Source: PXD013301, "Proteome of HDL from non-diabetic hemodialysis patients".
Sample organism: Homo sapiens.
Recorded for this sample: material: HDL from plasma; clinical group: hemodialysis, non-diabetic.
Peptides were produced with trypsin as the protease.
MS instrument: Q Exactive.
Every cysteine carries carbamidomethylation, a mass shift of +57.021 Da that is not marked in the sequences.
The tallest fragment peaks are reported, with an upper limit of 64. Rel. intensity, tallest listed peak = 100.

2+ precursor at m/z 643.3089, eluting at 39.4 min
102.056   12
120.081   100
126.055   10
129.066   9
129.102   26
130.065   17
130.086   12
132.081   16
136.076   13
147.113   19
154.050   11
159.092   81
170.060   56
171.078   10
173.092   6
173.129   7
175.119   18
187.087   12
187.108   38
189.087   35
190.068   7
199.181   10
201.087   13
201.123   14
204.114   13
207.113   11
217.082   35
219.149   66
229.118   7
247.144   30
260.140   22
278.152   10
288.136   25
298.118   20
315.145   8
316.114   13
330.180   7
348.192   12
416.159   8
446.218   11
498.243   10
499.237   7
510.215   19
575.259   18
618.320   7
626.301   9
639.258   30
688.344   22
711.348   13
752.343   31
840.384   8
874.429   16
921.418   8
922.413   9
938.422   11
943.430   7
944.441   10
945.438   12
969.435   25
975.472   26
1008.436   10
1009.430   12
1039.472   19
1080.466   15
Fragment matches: y1 at 175.119 | y4 at 510.215 | y5 at 639.258 | y6 at 752.343 | y7 at 938.422 | y8 at 1039.472 | b2 at 247.144 | b3 at 348.192 | y4-CH4SO at 446.218 | y5-CH4SO at 575.259 | y6-CH4SO at 688.344 | y7-CH4SO at 874.429 | y8-CH4SO at 975.472 | b3-H2O at 330.180 | a2 at 219.149 | imm. E at 102.056 | imm. F at 120.081 | imm. W at 159.092
Proposed peptide: FVTWIEGM[Oxidation]MR - 50%; or FVTWIEGMM[Oxidation]R - 50%
Positional isomers that this scan does not fully resolve.
Protein's organism: Homo sapiens
Neutral mass: 1284.603 Da